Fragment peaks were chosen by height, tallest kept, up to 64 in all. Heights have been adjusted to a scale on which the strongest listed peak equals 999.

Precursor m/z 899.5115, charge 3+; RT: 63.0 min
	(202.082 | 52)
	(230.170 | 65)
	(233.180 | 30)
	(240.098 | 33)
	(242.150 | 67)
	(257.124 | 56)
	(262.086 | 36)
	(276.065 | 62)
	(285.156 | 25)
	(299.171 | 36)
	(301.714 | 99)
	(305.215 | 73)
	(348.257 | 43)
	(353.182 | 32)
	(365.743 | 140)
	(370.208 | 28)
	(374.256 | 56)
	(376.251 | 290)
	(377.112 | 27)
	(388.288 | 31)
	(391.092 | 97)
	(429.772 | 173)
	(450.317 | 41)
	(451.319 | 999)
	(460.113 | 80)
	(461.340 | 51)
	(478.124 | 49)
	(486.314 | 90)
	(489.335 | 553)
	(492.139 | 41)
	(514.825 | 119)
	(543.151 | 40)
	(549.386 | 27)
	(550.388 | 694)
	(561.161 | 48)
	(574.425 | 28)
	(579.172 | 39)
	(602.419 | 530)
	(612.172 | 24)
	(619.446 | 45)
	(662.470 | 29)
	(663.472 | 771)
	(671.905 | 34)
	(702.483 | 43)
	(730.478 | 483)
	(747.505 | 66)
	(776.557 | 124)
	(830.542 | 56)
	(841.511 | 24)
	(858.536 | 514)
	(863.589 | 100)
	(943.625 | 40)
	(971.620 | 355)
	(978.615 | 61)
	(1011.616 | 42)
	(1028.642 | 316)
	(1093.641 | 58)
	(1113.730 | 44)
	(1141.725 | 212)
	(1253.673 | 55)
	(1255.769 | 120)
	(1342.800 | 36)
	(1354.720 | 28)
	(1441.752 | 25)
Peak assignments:
451.32  y1
550.39  y2
663.47  y3
776.56  y4
863.59  y5
978.62  y6
1093.64  y7
1253.67  y8
1354.72  y9
1441.75  y10
376.25  b1
489.34  b2
602.42  b3
730.48  b4
858.54  b5
971.62  b6
1028.64  b7
1141.73  b8
1255.77  b9
1342.80  b10
841.51  b5-NH3
1011.62  b7-NH3
348.26  a1
461.34  a2
574.43  a3
702.48  a4
830.54  a5
943.63  a6
1113.73  a8
202.08  internal-NS
242.15  internal-LQ
257.12  internal-QQ
262.09  internal-TC[Carbamidomethyl]
276.07  internal-C[Carbamidomethyl]D
285.16  internal-GLN
299.17  internal-QLG
370.21  internal-LQQ
377.11  internal-TC[Carbamidomethyl]D
391.09  internal-C[Carbamidomethyl]DD
478.12  internal-C[Carbamidomethyl]DDS
492.14  internal-TC[Carbamidomethyl]DD
305.22  whole tag
Possible sequences:
1. [TMTpro]-AILQQLGLNSTC[Carbamidomethyl]DDSILVK[TMTpro], 0.99
Precursor mass error: +1.9 ppm
Share of listed intensity explained: 85%
Cleavages seen: 18 of 18
Species: Mus musculus
Measured neutral mass: 2695.513 Da

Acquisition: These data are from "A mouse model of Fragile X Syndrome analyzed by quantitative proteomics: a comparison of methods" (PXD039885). Sample from Mus musculus. Cryopulverized cerebellum lysed by sonication, DTT/CAA, SP3 cleanup and on-bead Trypsin/LysC digestion; TMTpro labeling and high pH reverse phase fractionation; EASY-nLC 1200, 50 cm EASY-Spray column, Orbitrap Eclipse with MS2, SPS-MS3 or RTS-MS3 acquisition. Sample details: material: cerebellum; tmt mix: wild type and Fmr1 knockout. Proteolytic enzyme: trypsin. Instrument: Orbitrap Eclipse, HCD.